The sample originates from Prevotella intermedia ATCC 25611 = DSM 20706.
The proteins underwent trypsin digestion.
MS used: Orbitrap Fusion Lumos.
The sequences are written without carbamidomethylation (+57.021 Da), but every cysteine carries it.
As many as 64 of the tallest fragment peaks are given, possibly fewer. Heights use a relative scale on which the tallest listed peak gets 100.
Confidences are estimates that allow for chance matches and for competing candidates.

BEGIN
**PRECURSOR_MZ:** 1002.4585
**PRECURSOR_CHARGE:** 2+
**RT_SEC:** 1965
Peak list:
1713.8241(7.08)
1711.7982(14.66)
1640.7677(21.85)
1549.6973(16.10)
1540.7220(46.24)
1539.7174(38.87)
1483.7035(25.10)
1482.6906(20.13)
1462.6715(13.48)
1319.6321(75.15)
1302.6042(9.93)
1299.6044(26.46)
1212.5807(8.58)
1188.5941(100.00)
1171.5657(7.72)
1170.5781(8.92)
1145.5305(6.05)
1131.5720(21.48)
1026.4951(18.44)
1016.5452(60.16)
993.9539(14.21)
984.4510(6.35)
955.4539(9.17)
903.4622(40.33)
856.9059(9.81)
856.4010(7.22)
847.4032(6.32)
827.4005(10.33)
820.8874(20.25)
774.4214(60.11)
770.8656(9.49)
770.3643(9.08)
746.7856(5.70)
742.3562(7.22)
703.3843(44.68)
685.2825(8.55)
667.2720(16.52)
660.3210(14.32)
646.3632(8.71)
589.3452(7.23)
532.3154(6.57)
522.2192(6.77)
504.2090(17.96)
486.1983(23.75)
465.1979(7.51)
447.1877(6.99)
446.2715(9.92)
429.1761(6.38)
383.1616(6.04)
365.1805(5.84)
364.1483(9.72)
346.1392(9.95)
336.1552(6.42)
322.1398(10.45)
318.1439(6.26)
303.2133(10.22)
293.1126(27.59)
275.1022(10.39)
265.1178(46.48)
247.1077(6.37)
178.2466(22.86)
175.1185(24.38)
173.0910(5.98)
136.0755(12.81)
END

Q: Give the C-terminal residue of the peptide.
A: It is arginine (R).

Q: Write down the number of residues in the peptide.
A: It has 19 residues.

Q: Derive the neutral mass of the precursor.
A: Take the m/z, subtract 1.00728, multiply what remains by 2, and you get 2002.902 Da.

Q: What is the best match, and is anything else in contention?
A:
- EYATGYMGDLEAGGGTQKR [99%]

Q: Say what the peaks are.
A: 136.0755 -> Y immonium | 173.0910 -> internal-AT | 175.1185 -> y1 | 265.1178 -> a2 | 275.1022 -> b2-H2O | 293.1126 -> b2 | 303.2133 -> y2 | 322.1398 -> internal-TGY | 336.1552 -> a3 | 346.1392 -> b3-H2O | 364.1483 -> b3 | 447.1877 -> b4-H2O | 465.1979 -> b4 | 504.2090 -> b5-H2O | 522.2192 -> b5 | 532.3154 -> y4 | 589.3452 -> y5 | 646.3632 -> y6 | 660.3210 -> y13²⁺ | 667.2720 -> b6-H2O | 685.2825 -> b6 | 703.3843 -> y7 | 770.3643 -> y15²⁺ | 770.8656 -> y15²⁺ isotope | 774.4214 -> y8 | 820.8874 -> y16²⁺ | 847.4032 -> y17-H2O²⁺ | 856.4010 -> y17²⁺ | 856.9059 -> y17²⁺ isotope | 903.4622 -> y9 | 993.9539 -> precursor-NH3²⁺ | 1016.5452 -> y10 | 1131.5720 -> y11 | 1170.5781 -> y12-H2O | 1171.5657 -> y12-NH3 | 1188.5941 -> y12 | 1302.6042 -> y13-NH3 | 1319.6321 -> y13 | 1482.6906 -> y14 | 1483.7035 -> y14 isotope | 1539.7174 -> y15 | 1540.7220 -> y15 isotope | 1640.7677 -> y16 | 1711.7982 -> y17

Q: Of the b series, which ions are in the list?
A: b2, b3, b4, b5 and b6.